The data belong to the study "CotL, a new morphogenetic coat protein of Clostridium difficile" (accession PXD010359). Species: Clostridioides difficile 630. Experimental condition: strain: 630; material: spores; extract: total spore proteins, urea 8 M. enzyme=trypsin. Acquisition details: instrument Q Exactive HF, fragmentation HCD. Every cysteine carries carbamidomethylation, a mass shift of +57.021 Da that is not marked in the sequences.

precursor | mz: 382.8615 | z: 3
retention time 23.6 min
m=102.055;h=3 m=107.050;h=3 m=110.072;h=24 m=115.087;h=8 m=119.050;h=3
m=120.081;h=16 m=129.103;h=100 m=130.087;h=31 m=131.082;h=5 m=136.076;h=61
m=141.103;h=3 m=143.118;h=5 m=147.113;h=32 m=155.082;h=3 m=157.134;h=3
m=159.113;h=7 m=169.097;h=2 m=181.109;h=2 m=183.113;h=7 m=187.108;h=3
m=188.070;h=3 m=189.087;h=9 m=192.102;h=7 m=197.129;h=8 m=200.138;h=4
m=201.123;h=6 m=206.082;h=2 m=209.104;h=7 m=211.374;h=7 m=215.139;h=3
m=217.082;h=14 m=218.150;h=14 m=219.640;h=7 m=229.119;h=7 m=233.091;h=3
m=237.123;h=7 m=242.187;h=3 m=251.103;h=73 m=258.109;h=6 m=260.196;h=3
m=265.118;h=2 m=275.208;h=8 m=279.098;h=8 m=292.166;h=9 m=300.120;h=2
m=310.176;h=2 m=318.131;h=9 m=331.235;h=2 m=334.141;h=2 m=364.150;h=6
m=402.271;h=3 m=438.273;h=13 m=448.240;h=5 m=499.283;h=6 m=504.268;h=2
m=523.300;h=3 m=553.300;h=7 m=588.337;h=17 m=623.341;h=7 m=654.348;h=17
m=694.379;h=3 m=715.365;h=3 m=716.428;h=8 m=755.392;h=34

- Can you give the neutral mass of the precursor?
  Mass (neutral) 1145.563 Da, computed as (m/z − 1.00728) × 3.

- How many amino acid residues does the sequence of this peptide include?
  It has 9 residues.

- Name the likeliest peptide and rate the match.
    IDYTTDYKK: secure, 99%

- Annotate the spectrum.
  y1-H2O (129.10) | y1-NH3 (130.09) | Y immonium (136.08) | y1 (147.11) | a2 (201.12) | y3(2+) (219.64) | b2 (229.12) | y2 (275.21) | internal TTD-H2O (300.12) | internal TTD (318.13) | y3 (438.27) | y4 (553.30) | y5 (654.35) | y6 (755.39)

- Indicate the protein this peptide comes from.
  UDP-glucose 6-dehydrogenase (rkpK, Q183L0), residues 65 to 73.

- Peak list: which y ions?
  y1, y2, y3, y4, y5 and y6.